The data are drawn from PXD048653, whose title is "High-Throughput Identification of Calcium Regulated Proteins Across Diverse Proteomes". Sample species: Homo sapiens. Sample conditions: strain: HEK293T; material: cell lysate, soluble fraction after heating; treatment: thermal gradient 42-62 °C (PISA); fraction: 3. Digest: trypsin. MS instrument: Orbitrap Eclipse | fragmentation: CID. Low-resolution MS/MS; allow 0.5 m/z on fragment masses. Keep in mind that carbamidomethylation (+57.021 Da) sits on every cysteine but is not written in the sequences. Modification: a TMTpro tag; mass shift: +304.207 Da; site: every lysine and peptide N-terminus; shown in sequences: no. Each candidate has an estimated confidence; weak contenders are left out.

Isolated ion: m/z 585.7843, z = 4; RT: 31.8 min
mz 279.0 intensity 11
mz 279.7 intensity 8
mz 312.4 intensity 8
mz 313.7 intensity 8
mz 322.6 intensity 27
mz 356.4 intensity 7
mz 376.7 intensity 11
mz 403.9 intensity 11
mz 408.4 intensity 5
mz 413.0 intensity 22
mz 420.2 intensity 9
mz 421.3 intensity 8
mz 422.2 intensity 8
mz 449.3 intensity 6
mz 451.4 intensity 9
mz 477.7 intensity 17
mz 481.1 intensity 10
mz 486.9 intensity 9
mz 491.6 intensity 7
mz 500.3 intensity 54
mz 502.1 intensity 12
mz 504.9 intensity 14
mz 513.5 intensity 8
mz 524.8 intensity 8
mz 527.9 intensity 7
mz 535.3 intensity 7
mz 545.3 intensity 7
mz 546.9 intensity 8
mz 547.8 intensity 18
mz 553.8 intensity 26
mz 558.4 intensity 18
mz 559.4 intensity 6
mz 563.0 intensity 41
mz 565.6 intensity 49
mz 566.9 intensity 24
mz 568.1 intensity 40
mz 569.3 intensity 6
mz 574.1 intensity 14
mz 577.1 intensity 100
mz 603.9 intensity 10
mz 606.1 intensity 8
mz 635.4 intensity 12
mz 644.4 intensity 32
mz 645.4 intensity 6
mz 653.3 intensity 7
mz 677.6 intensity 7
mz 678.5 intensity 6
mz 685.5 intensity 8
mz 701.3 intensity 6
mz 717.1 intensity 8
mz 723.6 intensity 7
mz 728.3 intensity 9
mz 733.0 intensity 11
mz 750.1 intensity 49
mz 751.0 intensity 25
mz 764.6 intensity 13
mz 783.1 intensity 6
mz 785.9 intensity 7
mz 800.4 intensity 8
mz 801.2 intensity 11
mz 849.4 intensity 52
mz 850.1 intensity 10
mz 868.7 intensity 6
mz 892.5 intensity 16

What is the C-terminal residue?
Arginine (R).

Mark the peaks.
y4(2+) (312.4) | y5(2+) (376.7) | y7(2+) (477.7) | y11(2+) (701.3) | y12(2+) (750.1) | y12(3+) (500.3) | y13(2+) (800.4) | y15(2+) (892.5) | b1 (420.2) | b3 (644.4) | b3(2+) (322.6) | b3 iso1 (645.4)

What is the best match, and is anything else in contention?
DHSPTPSVFNSDEERYR
Estimated confidence: near certain
Other candidates: none

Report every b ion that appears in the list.
b1 and b3.

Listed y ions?
y4, y5, y7, y11, y12, y13 and y15.

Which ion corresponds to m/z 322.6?
m/z 322.6 = b3(2+); the first 3 residues (DHS), charge 2+.